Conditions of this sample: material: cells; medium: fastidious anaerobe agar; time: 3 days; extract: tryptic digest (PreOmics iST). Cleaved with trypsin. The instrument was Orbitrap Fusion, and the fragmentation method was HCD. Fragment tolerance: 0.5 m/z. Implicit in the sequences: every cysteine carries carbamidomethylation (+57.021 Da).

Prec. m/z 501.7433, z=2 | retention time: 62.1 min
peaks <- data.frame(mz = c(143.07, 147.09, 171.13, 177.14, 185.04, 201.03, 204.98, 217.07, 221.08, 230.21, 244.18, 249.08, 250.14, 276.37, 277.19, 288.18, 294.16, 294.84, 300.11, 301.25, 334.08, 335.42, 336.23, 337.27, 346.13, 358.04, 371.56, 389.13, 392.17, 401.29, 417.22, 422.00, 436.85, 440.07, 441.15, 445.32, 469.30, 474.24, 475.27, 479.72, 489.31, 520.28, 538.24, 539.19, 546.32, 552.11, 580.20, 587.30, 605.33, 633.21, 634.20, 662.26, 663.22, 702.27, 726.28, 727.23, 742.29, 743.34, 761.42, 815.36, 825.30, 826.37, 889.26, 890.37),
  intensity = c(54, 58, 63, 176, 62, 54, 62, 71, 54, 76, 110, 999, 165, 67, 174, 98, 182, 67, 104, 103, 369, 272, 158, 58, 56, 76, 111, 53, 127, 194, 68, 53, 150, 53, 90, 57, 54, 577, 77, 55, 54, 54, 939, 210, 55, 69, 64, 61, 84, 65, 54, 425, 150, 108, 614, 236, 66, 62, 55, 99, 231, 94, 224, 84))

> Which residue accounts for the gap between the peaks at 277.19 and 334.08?
Gap 56.89: glycine (G), residue mass 57.02.

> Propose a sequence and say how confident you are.
LYGMPFM[Oxidation]K
Posterior probability: 99%

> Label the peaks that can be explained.
147.09 y1; 294.16 y2; 441.15 y3; 538.24 y4; 335.42 y5^2; 726.28 y6; 889.26 y7; 445.32 y7^2; 277.19 b2; 334.08 b3; 249.08 a2; 539.19 y4 isotope; 727.23 y6 isotope; 890.37 y7 isotope